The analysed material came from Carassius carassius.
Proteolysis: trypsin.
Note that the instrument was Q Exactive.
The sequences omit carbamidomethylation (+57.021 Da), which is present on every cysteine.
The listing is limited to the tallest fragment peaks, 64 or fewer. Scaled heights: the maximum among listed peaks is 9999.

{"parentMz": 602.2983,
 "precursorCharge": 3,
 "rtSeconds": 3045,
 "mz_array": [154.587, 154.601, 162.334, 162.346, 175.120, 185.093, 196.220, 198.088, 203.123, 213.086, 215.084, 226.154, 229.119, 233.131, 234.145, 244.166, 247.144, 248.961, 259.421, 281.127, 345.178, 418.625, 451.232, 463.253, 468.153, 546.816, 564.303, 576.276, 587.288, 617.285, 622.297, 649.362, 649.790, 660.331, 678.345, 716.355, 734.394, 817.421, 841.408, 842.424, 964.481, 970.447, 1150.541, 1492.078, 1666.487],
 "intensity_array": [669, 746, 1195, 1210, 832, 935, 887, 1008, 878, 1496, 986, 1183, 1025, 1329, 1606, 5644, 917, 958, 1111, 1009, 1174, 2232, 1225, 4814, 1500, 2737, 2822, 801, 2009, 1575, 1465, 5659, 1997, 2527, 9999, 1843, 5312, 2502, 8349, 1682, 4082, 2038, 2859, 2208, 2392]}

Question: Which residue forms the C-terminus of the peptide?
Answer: Lysine, symbol K.

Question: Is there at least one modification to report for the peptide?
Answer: No.

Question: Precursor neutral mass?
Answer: The neutral mass is 1803.873 Da, from (m/z − 1.00728) × 3.

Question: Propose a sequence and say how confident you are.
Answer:
* KFVEVMTEYNTTQSK | 0.99

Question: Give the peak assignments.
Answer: 234.15 (y2), 463.25 (y4), 564.30 (y5), 678.35 (y6), 841.41 (y7), 970.45 (y8), 734.39 (b6), 964.48 (b8), 345.18 (y3-NH3), 660.33 (y6-H2O), 817.42 (b7-H2O), 229.12 (VE internal), 247.14 (FV internal)